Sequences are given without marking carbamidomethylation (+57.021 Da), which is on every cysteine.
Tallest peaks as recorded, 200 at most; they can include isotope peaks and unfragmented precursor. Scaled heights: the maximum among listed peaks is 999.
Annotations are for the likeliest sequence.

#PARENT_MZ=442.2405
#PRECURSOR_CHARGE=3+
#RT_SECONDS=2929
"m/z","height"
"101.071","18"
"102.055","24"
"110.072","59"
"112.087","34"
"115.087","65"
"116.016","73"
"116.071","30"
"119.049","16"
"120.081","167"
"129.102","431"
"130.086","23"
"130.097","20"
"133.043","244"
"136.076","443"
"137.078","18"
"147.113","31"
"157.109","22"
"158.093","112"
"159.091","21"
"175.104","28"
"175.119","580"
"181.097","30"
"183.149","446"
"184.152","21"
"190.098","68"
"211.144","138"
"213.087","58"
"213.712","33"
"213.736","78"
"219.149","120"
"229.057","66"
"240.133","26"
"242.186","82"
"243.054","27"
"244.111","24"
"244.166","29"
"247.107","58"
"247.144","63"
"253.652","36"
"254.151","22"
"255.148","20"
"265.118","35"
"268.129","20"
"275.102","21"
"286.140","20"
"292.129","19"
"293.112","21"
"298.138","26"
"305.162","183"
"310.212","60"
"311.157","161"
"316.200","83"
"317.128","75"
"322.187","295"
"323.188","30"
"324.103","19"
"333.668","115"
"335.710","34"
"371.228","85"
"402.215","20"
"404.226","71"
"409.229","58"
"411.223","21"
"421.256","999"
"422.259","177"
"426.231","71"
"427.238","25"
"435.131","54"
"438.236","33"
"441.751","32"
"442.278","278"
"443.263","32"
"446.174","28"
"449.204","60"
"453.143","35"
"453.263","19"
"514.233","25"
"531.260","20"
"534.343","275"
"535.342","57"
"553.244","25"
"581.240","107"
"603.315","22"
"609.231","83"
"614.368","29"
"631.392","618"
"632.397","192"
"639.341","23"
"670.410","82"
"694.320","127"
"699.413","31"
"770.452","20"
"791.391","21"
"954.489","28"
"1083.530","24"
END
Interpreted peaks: {"175.12": "y1", "322.19": "y2", "421.26": "y3", "534.34": "y4", "631.39": "y5", "316.20": "y5^2+", "954.49": "y7", "1083.53": "y8", "242.19": "b2", "371.23": "b3", "694.32": "b5", "157.11": "y1-18", "158.09": "y1-17", "305.16": "y2-17", "404.23": "y3-17", "614.37": "y5-17", "183.15": "internal PI-28", "211.14": "internal PI", "219.15": "internal VF-28", "247.14": "internal VF", "265.12": "internal EY-28", "275.10": "internal EY-18", "293.11": "internal EY", "310.21": "internal PIV", "324.10": "internal YC", "435.13": "internal EYC-18", "453.14": "internal EYC", "581.24": "internal KEYC", "102.06": "E immonium", "112.09": "R-17 immonium", "120.08": "F immonium", "133.04": "C(cam) immonium", "136.08": "Y immonium", "137.08": "Y immonium isotope", "184.15": "internal PI-28 isotope", "323.19": "y2 isotope", "422.26": "y3 isotope", "535.34": "y4 isotope", "632.40": "y5 isotope"}
Putative peptide: IKEYCPIVFR
Match confidence: 95%
Mods: only the fixed ones; Theoretical neutral mass: 1323.7009 Da; Intensity explained: 68%; Bond coverage: 7 of 9

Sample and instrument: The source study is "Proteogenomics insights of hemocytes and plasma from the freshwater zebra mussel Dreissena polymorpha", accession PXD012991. Origin (species): Dreissena polymorpha. Protein cleavage by trypsin. MS instrument: Q Exactive.